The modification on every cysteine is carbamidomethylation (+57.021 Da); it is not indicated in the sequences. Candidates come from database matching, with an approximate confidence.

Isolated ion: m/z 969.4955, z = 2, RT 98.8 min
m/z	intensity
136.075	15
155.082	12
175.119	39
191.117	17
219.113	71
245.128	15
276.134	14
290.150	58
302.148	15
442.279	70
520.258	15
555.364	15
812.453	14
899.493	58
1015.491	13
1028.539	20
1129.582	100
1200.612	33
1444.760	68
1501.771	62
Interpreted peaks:
y1 +R	175.119
y4 +PGI	442.279
y5 +L	555.364
y8 +GAE	812.453
y9 +S	899.493
y10 +E	1028.539
y11 +T	1129.582
y12 +A	1200.612
y14 +PF	1444.760
y15 +G	1501.771
b2 +FA	219.113
b3 +A	290.150
a2	191.117
internal GP	155.082
internal PF	245.128
internal AFG	276.134
internal FGP	302.148
Best hit: FAAFGPFATESGAELPGIR (99%)
PTMs: none
Calculated mass: 1936.9683 Da
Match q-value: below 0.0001
Measured neutral mass: 1936.976 Da

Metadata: Taxon: Microbacterium sp. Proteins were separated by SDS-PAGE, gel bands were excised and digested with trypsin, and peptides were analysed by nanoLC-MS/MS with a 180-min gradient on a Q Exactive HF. Sample details: strain: HG3. enzyme=trypsin. Note that the instrument was Q Exactive HF.